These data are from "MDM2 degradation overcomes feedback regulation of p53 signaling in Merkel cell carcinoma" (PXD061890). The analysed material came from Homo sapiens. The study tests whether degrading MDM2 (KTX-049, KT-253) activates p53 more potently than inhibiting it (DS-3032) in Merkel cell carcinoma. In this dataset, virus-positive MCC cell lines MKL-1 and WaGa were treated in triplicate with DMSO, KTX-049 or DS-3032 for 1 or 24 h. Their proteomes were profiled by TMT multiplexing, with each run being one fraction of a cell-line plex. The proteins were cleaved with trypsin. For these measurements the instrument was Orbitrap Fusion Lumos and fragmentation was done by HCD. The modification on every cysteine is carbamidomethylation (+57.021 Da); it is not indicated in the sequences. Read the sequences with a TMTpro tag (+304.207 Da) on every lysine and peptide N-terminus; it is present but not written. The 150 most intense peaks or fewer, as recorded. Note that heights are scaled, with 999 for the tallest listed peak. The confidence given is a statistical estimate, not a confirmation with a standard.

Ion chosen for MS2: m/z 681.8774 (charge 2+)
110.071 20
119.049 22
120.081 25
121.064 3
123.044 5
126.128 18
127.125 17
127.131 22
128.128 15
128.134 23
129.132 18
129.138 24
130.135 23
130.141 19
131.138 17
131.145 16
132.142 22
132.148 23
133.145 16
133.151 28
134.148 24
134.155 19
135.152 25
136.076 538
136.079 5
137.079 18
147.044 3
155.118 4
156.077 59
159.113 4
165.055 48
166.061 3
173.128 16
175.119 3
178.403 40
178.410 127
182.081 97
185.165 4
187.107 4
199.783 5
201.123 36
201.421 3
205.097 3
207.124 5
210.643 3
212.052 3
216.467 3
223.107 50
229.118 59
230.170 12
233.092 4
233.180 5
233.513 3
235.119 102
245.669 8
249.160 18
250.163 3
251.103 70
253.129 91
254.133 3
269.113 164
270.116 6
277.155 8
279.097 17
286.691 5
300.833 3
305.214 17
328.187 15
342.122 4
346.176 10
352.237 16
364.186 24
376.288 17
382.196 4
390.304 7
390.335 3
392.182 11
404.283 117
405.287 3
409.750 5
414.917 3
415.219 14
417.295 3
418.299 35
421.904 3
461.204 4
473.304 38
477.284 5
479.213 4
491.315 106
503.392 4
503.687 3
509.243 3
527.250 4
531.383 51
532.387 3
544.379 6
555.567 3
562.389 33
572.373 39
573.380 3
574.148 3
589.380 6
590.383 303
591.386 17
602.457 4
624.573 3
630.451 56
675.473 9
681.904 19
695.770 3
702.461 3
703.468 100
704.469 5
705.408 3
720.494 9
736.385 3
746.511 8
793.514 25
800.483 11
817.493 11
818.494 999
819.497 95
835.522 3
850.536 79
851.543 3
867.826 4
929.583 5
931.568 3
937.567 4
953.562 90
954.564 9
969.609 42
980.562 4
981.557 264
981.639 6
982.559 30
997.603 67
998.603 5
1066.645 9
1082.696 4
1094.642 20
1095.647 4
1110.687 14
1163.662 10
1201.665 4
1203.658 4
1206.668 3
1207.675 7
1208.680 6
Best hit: VSVLDYLSY - 99%
Modified residues: only the fixed ones | Formula: C58[13C]7H100N10[15N]2O19 | Calculated mass: 1361.7403 Da | Precursor mass error: -0.1 ppm | Explained intensity: 75% | Cleavages seen: 8 of 8 | Precursor neutral mass: 1361.740 Da | Residues whose order the peaks leave open: none
Assigned peaks: y1+ +Y = 182.081, y2+ +S = 269.113, y3+ +L = 382.196, b1+ +V = 404.283, b2+ +S = 491.315, b3+ +V = 590.383, b4+ +L = 703.468, b5+ +D = 818.494, b6+ +Y = 981.557, b7+ +L = 1094.642, y2-H2O+ = 251.103, y3-H2O+ = 364.186, y4-H2O+ = 527.250, b2-H2O+ = 473.304, b3-H2O+ = 572.373, b5-H2O+ = 800.483, b8-H2O+ = 1163.662, a1+ = 376.288, a3+ = 562.389, a4+ = 675.473, a6+ = 953.562, a7+ = 1066.645, SV-CO internal = 159.113, LS-CO internal = 173.128, SV internal = 187.107, LS internal = 201.123, LD internal = 229.118, YL-CO internal = 249.160, YL internal = 277.155, DY internal = 279.097, VLD internal = 328.187, LDY internal = 392.182, SVLD internal = 415.219, DYLS internal = 479.213, imm Y = 136.076, cleaved tag = 305.214, tag reporter = 126.128, tag reporter = 127.125, tag reporter = 127.131, tag reporter = 128.128, tag reporter = 128.134, tag reporter = 129.132, tag reporter = 129.138, tag reporter = 130.135, tag reporter = 130.141, tag reporter = 131.138, tag reporter = 131.145, tag reporter = 132.142, tag reporter = 132.148, tag reporter = 133.145, tag reporter = 133.151, tag reporter = 134.148, tag reporter = 134.155, tag reporter = 135.152, imm Y isotope = 137.079, YL-CO internal isotope = 250.163, y2+ isotope = 270.116, b1+ isotope = 405.287, b3-H2O+ isotope = 573.380, b3+ isotope = 591.386, b4+ isotope = 704.469, b5+ isotope = 819.497, a6+ isotope = 954.564, b6+ isotope = 982.559, b7+ isotope = 1095.647